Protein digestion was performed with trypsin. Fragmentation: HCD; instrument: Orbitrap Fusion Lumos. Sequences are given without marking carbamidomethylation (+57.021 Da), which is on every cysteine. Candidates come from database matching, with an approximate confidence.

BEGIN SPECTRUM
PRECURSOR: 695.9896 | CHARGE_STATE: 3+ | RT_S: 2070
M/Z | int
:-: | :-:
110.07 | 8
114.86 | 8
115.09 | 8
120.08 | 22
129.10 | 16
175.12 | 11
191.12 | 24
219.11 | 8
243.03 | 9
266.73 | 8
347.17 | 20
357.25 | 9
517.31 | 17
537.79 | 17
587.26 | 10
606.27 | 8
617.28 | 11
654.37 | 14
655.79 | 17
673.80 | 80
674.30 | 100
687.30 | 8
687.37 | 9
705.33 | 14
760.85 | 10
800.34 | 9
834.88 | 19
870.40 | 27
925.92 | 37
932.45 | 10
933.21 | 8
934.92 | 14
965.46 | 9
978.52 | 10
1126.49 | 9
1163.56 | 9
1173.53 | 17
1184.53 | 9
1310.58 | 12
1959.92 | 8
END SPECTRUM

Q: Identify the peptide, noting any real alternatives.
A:
- AFQAMQVHCNNMHTLGAR - 99%

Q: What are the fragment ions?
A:
  110.07 immonium H
  120.08 immonium F
  175.12 y1
  191.12 a2
  219.11 b2
  347.17 b3
  517.31 y5
  587.26 y10^2+
  654.37 y6
  655.79 y11^2+
  705.33 y12^2+
  760.85 y13-NH3^2+
  834.88 y14^2+
  870.40 y15^2+
  925.92 y16-NH3^2+
  1173.53 y10
  1310.58 y11

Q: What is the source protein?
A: Epithelial discoidin domain-containing receptor 1 (DDR1, Q08345), residues 279 to 296.